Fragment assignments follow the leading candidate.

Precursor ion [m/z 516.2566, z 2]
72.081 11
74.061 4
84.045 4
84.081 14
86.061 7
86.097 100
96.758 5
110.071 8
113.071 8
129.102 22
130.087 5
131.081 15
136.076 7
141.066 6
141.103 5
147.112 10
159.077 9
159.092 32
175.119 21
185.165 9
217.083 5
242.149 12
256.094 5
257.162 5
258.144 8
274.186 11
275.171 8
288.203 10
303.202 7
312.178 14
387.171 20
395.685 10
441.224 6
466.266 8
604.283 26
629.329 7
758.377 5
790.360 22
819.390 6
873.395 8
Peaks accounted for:
m/z 175.119: y1 +R
m/z 312.178: y2 +H
m/z 441.224: y3 +E
m/z 604.283: y4 +Y
m/z 790.360: y5 +W
m/z 395.685: y5++
m/z 242.149: b3 +AGI
m/z 387.171: y5-NH3++
m/z 84.045: Imm-E-H2O
m/z 86.097: Imm-L/I
m/z 110.071: Imm-H
m/z 136.076: Imm-Y
m/z 159.092: Imm-W
Peptide matches:
#1 AGIWYEHR (confidence 99%)
Modified residues: none | Chemical formula: C48H66N14O12 | Precursor error: +0.2 ppm | Backbone bonds with an ion: 5 of 7 | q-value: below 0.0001 | Protein: Isocitrate dehydrogenase [NADP] (TRIADDRAFT_35221, B3RKG9) | Protein positions: 225-232 | Precursor neutral mass: 1030.499 Da | Stretches of unproven order: A1-I3
Looks chimeric with: GTDEYYGVK (2+, m/z 516.24): y1 147.112, b2 159.077, y3 303.202, y4 466.266, y5 629.329, y7 873.395

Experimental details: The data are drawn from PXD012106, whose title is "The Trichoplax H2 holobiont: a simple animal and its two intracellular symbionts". Origin (species): Trichoplax sp. H2. Sample details: material: whole animals. Digest: trypsin. For these measurements the instrument was Q Exactive and fragmentation was done by HCD.